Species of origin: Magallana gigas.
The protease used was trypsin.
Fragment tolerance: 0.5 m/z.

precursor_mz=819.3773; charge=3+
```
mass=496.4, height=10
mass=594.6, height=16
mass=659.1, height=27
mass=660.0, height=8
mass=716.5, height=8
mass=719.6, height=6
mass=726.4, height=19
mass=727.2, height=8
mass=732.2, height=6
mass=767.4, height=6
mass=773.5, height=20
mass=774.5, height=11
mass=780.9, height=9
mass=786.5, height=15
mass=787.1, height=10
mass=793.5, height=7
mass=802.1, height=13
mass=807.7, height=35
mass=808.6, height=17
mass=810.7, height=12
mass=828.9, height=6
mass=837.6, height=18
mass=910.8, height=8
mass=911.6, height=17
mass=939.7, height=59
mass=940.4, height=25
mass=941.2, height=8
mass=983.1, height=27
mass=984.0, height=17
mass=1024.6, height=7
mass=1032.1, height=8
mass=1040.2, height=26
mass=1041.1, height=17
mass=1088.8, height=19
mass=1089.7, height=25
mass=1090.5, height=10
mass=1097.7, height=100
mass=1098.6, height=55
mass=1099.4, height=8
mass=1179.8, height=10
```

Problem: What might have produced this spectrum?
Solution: VYDNSGFQNDEPVPREPMYAK
How sure: firm, 99%

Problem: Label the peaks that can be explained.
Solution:
  496.4 y8^2
  594.6 y10^2
  659.1 y11^2
  716.5 y12^2
  732.2 y19^3
  773.5 y13^2
  786.5 y20^3
  837.6 y14^2
  939.7 y16^2
  983.1 y17^2
  1040.2 y18^2
  1097.7 y19^2

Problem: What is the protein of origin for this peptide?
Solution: Cadherin-23 (CGI_10020448, K1R965), residues 400 to 420.

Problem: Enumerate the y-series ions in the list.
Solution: y8, y10, y11, y12, y13, y14, y16, y17, y18, y19 and y20.

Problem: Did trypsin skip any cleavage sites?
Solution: Uncut after R15; total 1.

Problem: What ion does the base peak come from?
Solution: The ion y19^2 accounts for m/z 1097.7: the last 19 residues (DNSGFQNDEPVPREPMYAK), charge 2+.